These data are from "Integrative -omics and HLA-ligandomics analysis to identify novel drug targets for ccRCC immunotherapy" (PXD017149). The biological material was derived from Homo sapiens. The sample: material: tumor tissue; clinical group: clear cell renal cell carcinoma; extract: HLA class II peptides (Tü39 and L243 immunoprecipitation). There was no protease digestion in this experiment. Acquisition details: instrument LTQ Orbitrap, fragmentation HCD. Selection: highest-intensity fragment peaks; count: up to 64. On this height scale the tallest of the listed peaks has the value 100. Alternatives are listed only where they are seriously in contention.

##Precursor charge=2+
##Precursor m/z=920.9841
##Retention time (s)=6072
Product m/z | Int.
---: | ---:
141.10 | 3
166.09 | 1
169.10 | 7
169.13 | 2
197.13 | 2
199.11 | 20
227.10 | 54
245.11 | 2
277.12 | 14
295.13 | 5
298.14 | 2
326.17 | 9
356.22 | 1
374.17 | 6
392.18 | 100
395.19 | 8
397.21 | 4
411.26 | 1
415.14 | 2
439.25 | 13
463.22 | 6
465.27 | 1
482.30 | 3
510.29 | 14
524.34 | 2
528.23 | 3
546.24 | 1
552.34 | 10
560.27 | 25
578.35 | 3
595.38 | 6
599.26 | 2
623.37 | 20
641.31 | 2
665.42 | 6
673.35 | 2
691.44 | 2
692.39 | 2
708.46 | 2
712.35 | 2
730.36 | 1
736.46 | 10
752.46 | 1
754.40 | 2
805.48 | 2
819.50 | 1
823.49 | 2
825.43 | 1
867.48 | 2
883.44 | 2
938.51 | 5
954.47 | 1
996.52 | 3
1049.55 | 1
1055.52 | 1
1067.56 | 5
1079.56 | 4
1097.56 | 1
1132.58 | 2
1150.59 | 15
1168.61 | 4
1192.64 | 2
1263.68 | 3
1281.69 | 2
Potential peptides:
1. APVELILSDETLPAPEF, 99%
Mass error: +1.7 ppm | Explained intensity: 89% | Protein match: Alpha-1B-glycoprotein (A1BG, P04217) | Precursor neutral mass: 1839.954 Da | Order not fixed by the main ion series: A1-P2, V3-E4
Fragment matches:
- 392.18: y3
- 227.10: internal PE
- 560.27: y5
- 199.11: internal PE-CO
- 623.37: b6
- 1150.59: b11-H2O
- 510.29: b5
- 277.12: y2-H2O
- 439.25: internal PVEL
- 552.34: internal PVELI
- 736.46: b7
- 326.17: internal PVE
- 395.19: internal PAPE
- 169.10: b2
- 665.42: internal PVELIL
- 463.22: y4
- 595.38: a6
- 374.17: y3-H2O
- 938.51: b9
- 1067.56: b10
- 295.13: y2
- 1168.61: b11
- 397.21: b4
- 141.10: a2
- 482.30: a5
- 1263.68: b12-H2O
- 805.48: b8-H2O
- 197.13: internal PV
- 708.46: a7
- 823.49: b8
- 673.35: y6
- 169.13: internal PV-CO
- 1281.69: b12
- 298.14: internal APE
- 166.09: y1
- 356.22: internal ELI
- 1049.55: b10-H2O